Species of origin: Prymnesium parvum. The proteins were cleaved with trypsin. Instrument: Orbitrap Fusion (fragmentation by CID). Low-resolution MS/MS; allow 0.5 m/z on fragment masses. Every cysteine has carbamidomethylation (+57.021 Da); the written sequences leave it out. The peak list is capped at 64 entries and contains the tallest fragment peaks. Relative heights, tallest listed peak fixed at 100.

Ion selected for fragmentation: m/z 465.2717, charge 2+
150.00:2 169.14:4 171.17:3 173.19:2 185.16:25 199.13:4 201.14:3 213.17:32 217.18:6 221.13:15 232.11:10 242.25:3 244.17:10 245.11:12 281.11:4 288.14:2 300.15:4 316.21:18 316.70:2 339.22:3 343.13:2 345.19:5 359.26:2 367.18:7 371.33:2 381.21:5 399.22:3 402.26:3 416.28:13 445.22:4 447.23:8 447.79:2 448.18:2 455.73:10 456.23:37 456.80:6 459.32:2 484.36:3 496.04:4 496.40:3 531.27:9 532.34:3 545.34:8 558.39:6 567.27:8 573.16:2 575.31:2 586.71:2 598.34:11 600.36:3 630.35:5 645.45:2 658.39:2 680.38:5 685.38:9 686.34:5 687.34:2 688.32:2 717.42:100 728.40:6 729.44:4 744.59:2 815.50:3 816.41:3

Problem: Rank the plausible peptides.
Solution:
1) IVSVENLR (high)

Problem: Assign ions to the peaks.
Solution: a2 (185.16) | b2 (213.17) | y2 (288.14) | b3 (300.15) | b4-H2O (381.21) | b4 (399.22) | y3 (402.26) | p-H2O²⁺ (456.23) | y4 (531.27) | y4+i (532.34) | y5 (630.35) | y6 (717.42) | y7 (816.41)

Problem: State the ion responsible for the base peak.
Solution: The annotation at m/z 717.42 is y6, which stands for the last 6 residues (SVENLR), charge 1+.

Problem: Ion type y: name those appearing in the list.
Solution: y2, y3, y4, y5, y6 and y7.

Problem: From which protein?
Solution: Phosphatidylinositol 3-kinase (AB1Y20_003170, A0AB34JDJ2), residues 991 to 998.

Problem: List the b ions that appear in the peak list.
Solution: b2, b3 and b4.